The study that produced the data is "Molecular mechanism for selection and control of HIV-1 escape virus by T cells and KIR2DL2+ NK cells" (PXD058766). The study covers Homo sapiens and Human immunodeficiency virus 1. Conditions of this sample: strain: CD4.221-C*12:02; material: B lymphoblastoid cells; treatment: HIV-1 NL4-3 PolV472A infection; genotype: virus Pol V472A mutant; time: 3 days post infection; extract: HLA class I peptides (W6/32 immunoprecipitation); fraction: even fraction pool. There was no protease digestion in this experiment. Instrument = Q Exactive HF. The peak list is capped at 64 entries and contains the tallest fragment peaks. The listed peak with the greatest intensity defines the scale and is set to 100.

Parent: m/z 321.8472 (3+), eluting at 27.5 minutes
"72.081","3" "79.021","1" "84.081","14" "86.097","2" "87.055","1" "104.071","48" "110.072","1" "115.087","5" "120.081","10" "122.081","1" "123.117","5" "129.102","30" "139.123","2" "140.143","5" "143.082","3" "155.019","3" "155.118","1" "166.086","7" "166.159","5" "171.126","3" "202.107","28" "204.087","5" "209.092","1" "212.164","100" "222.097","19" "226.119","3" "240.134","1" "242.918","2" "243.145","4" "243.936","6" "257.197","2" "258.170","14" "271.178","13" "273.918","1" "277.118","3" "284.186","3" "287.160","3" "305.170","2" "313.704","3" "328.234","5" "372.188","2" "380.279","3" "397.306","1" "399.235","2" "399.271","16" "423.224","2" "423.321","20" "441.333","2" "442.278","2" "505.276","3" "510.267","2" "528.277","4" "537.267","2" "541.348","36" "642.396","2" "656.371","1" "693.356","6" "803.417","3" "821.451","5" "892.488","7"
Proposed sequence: AAKGVNKEF [90%]
PTMs: none
Formula: C43H70N12O13
Precursor error: +1.3 ppm
Explained intensity: 17%
Backbone bonds with an ion: 6 of 8
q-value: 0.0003
Fragment ions: 72.08 = immonium V | 84.08 = immonium K-NH3 | 87.06 = immonium N | 115.09 = a_2 | 120.08 = immonium F | 143.08 = b_2 | 166.09 = y_1 | 271.18 = b_3 | 277.12 = y_2-H2O | 423.22 = y_3 | 537.27 = y_4 | 693.36 = y_6 | 821.45 = y_7 | 892.49 = y_8